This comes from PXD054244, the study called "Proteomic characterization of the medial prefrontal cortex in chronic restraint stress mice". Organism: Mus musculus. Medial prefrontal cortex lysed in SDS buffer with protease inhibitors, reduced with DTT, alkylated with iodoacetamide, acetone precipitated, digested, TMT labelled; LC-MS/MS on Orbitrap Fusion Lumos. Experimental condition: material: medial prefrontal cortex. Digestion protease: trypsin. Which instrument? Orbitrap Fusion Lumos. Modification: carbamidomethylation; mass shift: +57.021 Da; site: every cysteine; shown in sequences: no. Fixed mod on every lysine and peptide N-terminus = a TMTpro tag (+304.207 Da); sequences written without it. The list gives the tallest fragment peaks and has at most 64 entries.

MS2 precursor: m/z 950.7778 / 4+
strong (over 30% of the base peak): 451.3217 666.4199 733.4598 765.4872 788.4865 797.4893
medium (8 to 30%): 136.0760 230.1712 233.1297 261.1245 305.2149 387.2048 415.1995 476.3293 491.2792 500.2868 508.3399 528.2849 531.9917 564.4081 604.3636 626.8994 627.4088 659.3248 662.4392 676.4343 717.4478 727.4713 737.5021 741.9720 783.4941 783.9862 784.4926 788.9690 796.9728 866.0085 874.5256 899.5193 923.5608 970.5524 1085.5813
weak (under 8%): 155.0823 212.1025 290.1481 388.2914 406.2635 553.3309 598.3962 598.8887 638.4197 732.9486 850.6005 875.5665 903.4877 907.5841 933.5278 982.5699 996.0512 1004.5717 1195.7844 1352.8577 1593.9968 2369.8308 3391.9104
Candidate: KITPFGVNQPGPYIMYTTVDANGYLK (strong)
Mods: only the fixed ones | Chemical formula: C158[13C]21H278N34[15N]6O47S | Calculated monoisotopic mass: 3799.0840 Da | Matched intensity: 54% | Bond coverage: 13 of 25 | Protein: T-cell immunomodulatory protein (Itfg1, Q99KW9) | Organism: Mus musculus | Residues whose order the peaks leave open: K1-I2, P4-F5, P10-G11, P12-Y13, I14-N22
Fragment matches:
immonium Y 136.0760
int(PG) 155.0823
int(PY-28) 233.1297
int(PY) 261.1245
whole tag 305.2149
int(PGPY) 415.1995
y1 451.3217
b3^2+ 476.3293
int(PGPYI) 528.2849
y2 564.4081
b5^2+ 598.3962
b6^2+ 626.8994
int(PGPYIM) 659.3248
b7^2+ 676.4343
y3 727.4713
b8^2+ 733.4598
y4 784.4926
b9-18^2+ 788.4865
b9-17^2+ 788.9690
b9^2+ 797.4893
b2 850.6005
b11-17^2+ 866.0085
b11^2+ 874.5256
b13^2+ 1004.5717
b5 1195.7844